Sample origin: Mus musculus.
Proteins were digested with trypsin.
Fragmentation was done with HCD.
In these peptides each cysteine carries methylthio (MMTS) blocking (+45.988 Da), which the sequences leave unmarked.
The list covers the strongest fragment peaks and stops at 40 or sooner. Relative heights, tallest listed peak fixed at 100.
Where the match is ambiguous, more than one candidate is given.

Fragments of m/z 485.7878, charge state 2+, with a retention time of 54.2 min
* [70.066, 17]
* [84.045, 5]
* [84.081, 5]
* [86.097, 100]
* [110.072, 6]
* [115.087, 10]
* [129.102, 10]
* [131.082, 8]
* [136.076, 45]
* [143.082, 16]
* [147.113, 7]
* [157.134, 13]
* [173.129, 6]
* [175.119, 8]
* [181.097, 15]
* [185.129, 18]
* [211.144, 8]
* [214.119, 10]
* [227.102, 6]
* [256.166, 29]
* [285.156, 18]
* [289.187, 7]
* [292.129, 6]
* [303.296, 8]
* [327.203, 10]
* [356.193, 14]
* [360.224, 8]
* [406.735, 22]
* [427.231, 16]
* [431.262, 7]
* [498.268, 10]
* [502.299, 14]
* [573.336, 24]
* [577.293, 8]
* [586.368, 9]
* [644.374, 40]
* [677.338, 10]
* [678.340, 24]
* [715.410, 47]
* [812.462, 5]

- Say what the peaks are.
  147.113 -> y1 +K, 289.187 -> y3 +AA, 360.224 -> y4 +A, 431.262 -> y5 +A, 502.299 -> y6 +A, 573.336 -> y7 +A, 644.374 -> y8 +A, 715.410 -> y9 +A, 143.082 -> b2 +AA, 256.166 -> b3 +I, 327.203 -> b4 +A, 129.102 -> y1-18, 115.087 -> a2, 157.134 -> internal-AI-28, 185.129 -> internal-AI, 214.119 -> internal-AAA, 285.156 -> internal-AAAA, 84.081 -> immonium K-17, 86.097 -> immonium L/I

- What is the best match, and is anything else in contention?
  - AAIAAAAAAAAK	0.99

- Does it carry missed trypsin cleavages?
  No site was missed.

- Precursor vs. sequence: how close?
  The m/z should be 485.7876 in theory, so the error is +0.3 ppm.

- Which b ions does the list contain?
  b2, b3 and b4.

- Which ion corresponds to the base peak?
  m/z 86.097 is assigned as immonium L/I, that is, the immonium ion of leucine or isoleucine.